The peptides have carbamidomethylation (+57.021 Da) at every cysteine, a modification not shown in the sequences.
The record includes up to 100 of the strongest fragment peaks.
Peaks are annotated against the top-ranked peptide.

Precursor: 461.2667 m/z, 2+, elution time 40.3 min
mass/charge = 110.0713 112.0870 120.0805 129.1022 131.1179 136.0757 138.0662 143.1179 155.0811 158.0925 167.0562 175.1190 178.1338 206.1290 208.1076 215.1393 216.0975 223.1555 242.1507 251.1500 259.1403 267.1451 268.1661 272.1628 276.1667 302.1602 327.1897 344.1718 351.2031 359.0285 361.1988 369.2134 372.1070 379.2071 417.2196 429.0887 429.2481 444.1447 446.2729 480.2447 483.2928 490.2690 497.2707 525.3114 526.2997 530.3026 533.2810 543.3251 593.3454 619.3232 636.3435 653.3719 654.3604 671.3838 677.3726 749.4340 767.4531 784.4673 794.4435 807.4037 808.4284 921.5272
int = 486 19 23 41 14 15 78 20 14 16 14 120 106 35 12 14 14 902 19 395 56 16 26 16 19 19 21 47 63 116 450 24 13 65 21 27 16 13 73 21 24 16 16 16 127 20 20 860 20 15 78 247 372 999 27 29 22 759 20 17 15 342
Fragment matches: H immonium = 110.0713, R-NH3 immonium = 112.0870, int(PG) = 155.0811, y1-NH3 = 158.0925, y1 = 175.1190, int(LT) = 215.1393, a2 = 223.1555, int(IQ) = 242.1507, b2 = 251.1500, y2-NH3 = 259.1403, b5 2+ = 267.1451, int(PGL) = 268.1661, y5 2+ = 272.1628, y2 = 276.1667, y6-H2O 2+ = 327.1897, b3-H2O = 361.1988, int(PGLT) = 369.2134, b3 = 379.2071, y4-NH3 = 429.2481, y4 = 446.2729, y5-H2O = 525.3114, y5-NH3 = 526.2997, b5 = 533.2810, y5 = 543.3251, y6-H2O = 653.3719, y6-NH3 = 654.3604, y6 = 671.3838, y7 = 784.4673, parent = 921.5272
First choice: HIQPGLTR
Certainty: near certain
Elemental formula: C40H68N14O11; Error: -0.4 ppm; Intensity explained: 86%; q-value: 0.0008; Observed mass: 920.519 Da; Order taken from the database: none

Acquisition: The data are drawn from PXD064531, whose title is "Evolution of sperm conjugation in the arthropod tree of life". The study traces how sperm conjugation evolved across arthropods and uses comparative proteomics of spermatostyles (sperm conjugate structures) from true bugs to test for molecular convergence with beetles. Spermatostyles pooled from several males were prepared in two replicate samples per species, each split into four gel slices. Experimental condition: organism: Lepyronia quadrangularis; material: spermatostyles (pooled from several males); extract: SDS-PAGE gel slice, in-gel tryptic digest; fraction: gel slice 1. The protease used was trypsin. Instrument: Orbitrap Fusion Lumos.